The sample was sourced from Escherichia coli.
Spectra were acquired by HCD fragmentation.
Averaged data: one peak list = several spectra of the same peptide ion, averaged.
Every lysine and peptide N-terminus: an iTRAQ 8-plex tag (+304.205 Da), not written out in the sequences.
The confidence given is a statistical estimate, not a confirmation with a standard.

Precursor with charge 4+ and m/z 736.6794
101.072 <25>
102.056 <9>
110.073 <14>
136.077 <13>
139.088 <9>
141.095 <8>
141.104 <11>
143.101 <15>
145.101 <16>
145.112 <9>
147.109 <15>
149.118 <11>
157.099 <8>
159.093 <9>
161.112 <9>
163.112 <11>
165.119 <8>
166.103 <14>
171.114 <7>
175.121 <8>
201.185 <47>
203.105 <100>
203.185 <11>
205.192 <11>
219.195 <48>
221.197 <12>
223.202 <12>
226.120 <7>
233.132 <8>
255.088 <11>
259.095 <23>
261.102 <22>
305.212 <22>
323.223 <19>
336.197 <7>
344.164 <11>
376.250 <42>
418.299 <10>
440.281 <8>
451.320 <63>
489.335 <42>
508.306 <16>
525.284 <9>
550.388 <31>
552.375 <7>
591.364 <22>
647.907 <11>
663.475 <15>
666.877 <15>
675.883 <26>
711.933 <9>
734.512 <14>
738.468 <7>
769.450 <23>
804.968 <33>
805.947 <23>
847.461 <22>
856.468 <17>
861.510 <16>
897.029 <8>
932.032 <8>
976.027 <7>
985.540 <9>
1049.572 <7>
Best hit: KYDFSTPYTISGIQALVK
Probability: 90%
Modifications: only the fixed ones
Molecular formula: C116[13C]21H219N30[15N]3O37
Bonds covered: 8 of 17
From protein: L-cystine-binding protein TcyJ (tcyJ, P0AEM9)
Location: 117-134
Assignments: 101.072: imm(Q); 136.077: imm(Y); 305.212: intact tag; 451.320: y1; 508.306: b3 2+; 550.388: y2; 663.475: y3; 666.877: b6-H2O 2+; 675.883: b6 2+; 734.512: y4; 805.947: b8 2+; 847.461: b9-H2O 2+; 856.468: b9 2+; 976.027: b12-H2O 2+